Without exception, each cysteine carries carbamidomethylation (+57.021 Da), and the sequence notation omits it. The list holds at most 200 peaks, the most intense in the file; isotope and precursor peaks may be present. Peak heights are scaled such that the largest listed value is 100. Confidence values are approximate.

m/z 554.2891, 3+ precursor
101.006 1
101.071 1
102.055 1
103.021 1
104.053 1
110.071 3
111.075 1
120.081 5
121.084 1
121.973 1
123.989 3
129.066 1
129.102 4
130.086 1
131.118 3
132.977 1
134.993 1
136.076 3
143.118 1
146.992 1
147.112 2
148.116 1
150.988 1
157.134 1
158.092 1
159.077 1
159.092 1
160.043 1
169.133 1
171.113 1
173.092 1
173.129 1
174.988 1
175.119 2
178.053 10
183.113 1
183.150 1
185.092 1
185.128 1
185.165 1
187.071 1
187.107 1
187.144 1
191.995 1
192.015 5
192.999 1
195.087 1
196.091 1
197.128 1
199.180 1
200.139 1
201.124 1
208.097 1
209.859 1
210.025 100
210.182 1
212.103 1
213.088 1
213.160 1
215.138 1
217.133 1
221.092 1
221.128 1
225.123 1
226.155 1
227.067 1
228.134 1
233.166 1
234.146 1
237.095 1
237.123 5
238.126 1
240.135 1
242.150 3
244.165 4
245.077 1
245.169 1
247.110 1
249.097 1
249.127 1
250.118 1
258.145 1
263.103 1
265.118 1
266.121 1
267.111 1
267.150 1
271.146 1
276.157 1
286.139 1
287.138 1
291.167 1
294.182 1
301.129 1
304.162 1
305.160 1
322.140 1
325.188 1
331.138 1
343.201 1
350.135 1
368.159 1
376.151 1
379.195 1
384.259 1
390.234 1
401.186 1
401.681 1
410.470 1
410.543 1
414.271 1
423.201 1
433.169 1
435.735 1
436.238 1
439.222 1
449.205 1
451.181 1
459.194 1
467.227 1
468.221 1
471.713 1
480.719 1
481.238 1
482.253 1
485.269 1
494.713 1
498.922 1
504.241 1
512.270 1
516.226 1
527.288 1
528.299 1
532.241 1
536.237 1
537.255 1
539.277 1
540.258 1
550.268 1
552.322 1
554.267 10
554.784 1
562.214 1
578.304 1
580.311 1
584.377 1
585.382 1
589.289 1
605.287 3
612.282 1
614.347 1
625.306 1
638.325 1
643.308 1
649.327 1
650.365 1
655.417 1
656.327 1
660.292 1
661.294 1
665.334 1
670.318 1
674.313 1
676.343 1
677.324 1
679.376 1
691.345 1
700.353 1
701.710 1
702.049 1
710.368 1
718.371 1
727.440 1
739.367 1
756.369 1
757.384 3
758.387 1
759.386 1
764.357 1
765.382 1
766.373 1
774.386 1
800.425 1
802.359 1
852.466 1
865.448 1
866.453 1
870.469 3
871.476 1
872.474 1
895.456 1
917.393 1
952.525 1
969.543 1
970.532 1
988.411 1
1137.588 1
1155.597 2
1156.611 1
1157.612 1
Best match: LQTYGEVLTEHVGSK
Estimated confidence: 0.99
Close rivals: none
Modified residues: none | Molecular formula: C73H117N19O25 | Calculated mass: 1659.8468 Da | Precursor mass error: -0.8 ppm | Share of listed intensity explained: 17% | Cleavages seen: 13 of 14 | Neutral mass: 1659.845 Da | Order taken from the database: G5-E6
Marked peaks:
* 101.07 = Imm-Q
* 102.06 = Imm-E
* 110.07 = Imm-H
* 111.08 = Imm-H isotope
* 129.10 = y1-H2O
* 130.09 = y1-NH3
* 136.08 = Imm-Y
* 147.11 = y1
* 148.12 = y1 isotope
* 187.11 = y4-NH3^2+
* 225.12 = b2-NH3
* 234.15 = y2
* 242.15 = b2
* 291.17 = y3
* 325.19 = b3-H2O
* 343.20 = b3
* 379.20 = y7^2+
* 390.23 = y4
* 435.74 = y8^2+
* 436.24 = y8^2+ isotope
* 485.27 = y9^2+
* 527.29 = y5
* 578.30 = y11^2+
* 638.33 = y6-H2O
* 656.33 = y6
* 674.31 = b6-H2O
* 710.37 = y13^2+
* 739.37 = y7-H2O
* 757.38 = y7
* 758.39 = y7 isotope
* 759.39 = y7 2nd isotope
* 765.38 = y14-H2O^2+
* 774.39 = y14^2+
* 852.47 = y8-H2O
* 870.47 = y8
* 871.48 = y8 isotope
* 872.47 = y8 2nd isotope
* 969.54 = y9
* 1137.59 = y11-H2O
* 1155.60 = y11

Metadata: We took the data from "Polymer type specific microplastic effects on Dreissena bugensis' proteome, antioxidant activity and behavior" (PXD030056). organism=Dreissena rostriformis bugensis. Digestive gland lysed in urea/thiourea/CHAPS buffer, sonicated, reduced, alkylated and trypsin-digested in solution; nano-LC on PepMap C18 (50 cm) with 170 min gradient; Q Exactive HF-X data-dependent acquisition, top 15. Sample details: material: digestive gland. Enzymatic digestion was performed using trypsin. Instrument = Q Exactive HF-X.